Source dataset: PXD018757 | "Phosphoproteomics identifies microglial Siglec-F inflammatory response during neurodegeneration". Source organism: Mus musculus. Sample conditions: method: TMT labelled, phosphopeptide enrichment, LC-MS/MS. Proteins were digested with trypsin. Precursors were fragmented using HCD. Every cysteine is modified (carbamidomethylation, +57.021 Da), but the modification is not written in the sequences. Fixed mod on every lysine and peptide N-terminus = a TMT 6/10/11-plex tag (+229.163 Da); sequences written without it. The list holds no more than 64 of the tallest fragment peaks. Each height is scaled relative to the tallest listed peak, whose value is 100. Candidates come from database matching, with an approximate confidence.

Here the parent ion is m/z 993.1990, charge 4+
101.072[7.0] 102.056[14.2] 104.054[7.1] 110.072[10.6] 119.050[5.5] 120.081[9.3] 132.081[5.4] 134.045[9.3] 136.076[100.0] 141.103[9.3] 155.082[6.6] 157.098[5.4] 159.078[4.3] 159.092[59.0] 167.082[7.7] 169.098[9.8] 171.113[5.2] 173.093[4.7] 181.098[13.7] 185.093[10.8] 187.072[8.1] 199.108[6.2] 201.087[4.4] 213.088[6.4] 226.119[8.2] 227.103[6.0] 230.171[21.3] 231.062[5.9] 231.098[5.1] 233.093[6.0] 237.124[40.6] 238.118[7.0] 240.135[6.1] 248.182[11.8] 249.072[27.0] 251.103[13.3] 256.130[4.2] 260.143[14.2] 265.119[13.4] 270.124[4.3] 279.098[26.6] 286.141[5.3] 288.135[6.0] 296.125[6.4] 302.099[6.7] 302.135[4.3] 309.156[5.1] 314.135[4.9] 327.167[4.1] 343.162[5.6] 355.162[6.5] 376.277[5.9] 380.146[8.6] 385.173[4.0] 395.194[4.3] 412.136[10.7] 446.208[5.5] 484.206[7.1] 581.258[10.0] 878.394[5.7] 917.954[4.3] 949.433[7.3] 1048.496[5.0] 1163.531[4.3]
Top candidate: no peptide assigned
Neutral mass: 3968.767 Da